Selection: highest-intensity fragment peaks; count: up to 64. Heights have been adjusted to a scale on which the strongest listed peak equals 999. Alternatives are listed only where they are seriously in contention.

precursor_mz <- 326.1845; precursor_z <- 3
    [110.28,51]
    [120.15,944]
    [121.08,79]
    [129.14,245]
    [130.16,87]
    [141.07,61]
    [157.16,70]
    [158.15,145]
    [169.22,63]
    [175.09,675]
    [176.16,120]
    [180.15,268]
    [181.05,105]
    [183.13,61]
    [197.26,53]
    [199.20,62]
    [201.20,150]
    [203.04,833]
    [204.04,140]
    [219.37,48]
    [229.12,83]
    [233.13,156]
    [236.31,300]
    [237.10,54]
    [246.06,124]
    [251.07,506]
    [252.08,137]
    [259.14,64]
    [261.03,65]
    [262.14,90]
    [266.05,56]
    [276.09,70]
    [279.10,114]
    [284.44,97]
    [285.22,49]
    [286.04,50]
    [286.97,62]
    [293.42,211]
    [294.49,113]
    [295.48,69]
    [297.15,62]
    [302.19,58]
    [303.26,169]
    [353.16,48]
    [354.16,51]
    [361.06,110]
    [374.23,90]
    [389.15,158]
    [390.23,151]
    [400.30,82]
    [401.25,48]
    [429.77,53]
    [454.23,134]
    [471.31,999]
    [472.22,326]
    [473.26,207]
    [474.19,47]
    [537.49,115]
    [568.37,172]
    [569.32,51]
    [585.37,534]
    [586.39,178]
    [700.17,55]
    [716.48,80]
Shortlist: {"IFMNPAKR": 0.99}
Modified residues: none; Molecular formula: C44H73N13O10S; Mass error: -0.8 ppm; Share of listed intensity explained: 47%; Bond coverage: 6 of 7; Protein: Phosphate ABC transporter ATP-binding protein (pstB, A0A1S1P803); Organism: Methylorubrum extorquens; Precursor neutral mass: 975.532 Da
Peak assignments:
    [110.28,51] (unknown)
    [120.15,944] (imm F)
    [121.08,79] (unknown)
    [129.14,245] (unknown)
    [130.16,87] (unknown)
    [141.07,61] (unknown)
    [157.16,70] (y1-H2O)
    [158.15,145] (y1-NH3 or y4(3+))
    [169.22,63] (unknown)
    [175.09,675] (y1)
    [176.16,120] (unknown)
    [180.15,268] (unknown)
    [181.05,105] (unknown)
    [183.13,61] (unknown)
    [197.26,53] (unknown)
    [199.20,62] (unknown)
    [201.20,150] (unknown)
    [203.04,833] (unknown)
    [204.04,140] (unknown)
    [219.37,48] (unknown)
    [229.12,83] (unknown)
    [233.13,156] (a2)
    [236.31,300] (y4(2+))
    [237.10,54] (unknown)
    [246.06,124] (unknown)
    [251.07,506] (unknown)
    [252.08,137] (unknown)
    [259.14,64] (unknown)
    [261.03,65] (b2)
    [262.14,90] (unknown)
    [266.05,56] (unknown)
    [276.09,70] (unknown)
    [279.10,114] (unknown)
    [284.44,97] (unknown)
    [285.22,49] (unknown)
    [286.04,50] (unknown)
    [286.97,62] (unknown)
    [293.42,211] (y5(2+) or b5-H2O(2+))
    [294.49,113] (unknown)
    [295.48,69] (unknown)
    [297.15,62] (unknown)
    [302.19,58] (b5(2+))
    [303.26,169] (y2)
    [353.16,48] (unknown)
    [354.16,51] (unknown)
    [361.06,110] (unknown)
    [374.23,90] (y3)
    [389.15,158] (unknown)
    [390.23,151] (unknown)
    [400.30,82] (unknown)
    [401.25,48] (unknown)
    [429.77,53] (unknown)
    [454.23,134] (unknown)
    [471.31,999] (y4)
    [472.22,326] (y4 M+1)
    [473.26,207] (unknown)
    [474.19,47] (unknown)
    [537.49,115] (unknown)
    [568.37,172] (unknown)
    [569.32,51] (unknown)
    [585.37,534] (y5)
    [586.39,178] (y5 M+1)
    [700.17,55] (unknown)
    [716.48,80] (y6)

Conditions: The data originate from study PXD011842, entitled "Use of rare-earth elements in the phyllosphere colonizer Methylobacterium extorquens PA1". organism=Methylorubrum extorquens PA1. Sample conditions: strain: PA1; material: bacterial cells. Proteins were digested with trypsin. The instrument in this experiment was Orbitrap Fusion; ions were fragmented by HCD. The fragment scans are low resolution (about ±0.5 m/z).